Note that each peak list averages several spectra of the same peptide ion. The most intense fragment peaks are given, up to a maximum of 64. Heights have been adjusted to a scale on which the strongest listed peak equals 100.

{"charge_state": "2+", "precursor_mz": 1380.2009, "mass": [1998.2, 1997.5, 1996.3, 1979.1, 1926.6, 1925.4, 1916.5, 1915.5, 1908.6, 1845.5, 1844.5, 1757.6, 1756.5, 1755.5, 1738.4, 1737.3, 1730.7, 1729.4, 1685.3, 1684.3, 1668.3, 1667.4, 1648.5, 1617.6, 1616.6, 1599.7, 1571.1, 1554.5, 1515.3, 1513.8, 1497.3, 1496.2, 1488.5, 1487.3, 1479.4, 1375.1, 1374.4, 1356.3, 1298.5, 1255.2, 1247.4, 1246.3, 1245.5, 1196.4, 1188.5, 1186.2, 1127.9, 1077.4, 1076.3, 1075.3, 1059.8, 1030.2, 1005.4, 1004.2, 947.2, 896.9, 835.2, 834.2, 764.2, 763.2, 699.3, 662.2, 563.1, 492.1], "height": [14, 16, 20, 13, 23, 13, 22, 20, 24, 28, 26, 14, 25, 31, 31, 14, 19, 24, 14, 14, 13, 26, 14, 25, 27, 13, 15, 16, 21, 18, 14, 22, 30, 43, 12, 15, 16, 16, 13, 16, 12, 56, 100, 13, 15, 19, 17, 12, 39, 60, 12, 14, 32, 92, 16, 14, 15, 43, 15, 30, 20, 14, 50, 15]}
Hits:
* SNSVTAGVQADLELEGLAGLATVATEDK (0.99)
PTMs: none
Calculated monoisotopic mass: 2758.3872 Da
Protein: Disks large-associated protein 3 (Dlgap3, P97838)
Residues: 672-699
Matched peaks: 492.1 [y4], 563.1 [y5], 662.2 [y6], 763.2 [y7], 834.2 [y8], 947.2 [y9], 1004.2 [y10], 1075.3 [y11], 1188.5 [y12], 1245.5 [y13], 1374.4 [y14], 1487.3 [y15], 1616.6 [y16], 1844.5 [y18], 1030.2 [b11], 1755.5 [b18], 699.3 [b8-NH3], 1255.2 [b13-NH3], 1554.5 [b16-NH3], 1908.6 [b20-NH3], 764.2 [y7 M+1], 835.2 [y8 M+1], 1076.3 [y11 M+1], 1246.3 [y13 M+1], 1488.5 [y15 M+1], 1617.6 [y16 M+1], 1756.5 [b18 M+1], 1845.5 [y18 M+1]

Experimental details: Organism: Rattus norvegicus. Ions fragmented via CID. Expect fragment mass errors of up to 0.5 m/z.